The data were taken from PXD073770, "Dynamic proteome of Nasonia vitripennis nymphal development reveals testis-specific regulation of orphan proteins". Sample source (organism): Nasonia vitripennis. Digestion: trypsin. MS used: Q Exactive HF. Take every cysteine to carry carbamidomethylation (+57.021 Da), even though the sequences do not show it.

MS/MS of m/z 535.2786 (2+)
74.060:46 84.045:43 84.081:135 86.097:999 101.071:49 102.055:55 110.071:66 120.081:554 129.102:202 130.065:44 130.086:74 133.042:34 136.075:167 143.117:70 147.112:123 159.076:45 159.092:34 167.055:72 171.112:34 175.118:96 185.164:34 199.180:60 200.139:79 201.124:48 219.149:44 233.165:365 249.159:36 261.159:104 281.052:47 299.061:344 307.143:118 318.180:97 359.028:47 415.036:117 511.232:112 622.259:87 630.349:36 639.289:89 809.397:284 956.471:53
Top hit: LFGIQGFCK - 0.99
Mods: only the fixed ones; Formula: C50H76N12O12S; Monoisotopic mass: 1068.5426 Da; Matched intensity: 71%; Protein match: GrpE protein homolog (100115704, A0A7M7G9P7); Protein's organism: Nasonia vitripennis; Neutral mass: 1068.543 Da; Order taken from the database: G6-F7
Annotation: 86.097 = imm. L/I, 120.081 = imm. F, 233.165 = a2, 809.397 = y7, 129.102 = y1-H2O, 84.081 = imm. K-NH3, 147.112 = y1, 307.143 = y2, 511.232 = y4, 261.159 = b2, 318.180 = b3, 639.289 = y5, 622.259 = y5-NH3, 130.086 = y1-NH3, 143.117 = internal-GI-CO, 956.471 = y8, 101.071 = imm. Q, 84.045 = imm. Q-NH3, 171.112 = internal-GI, 133.042 = imm. C(cam)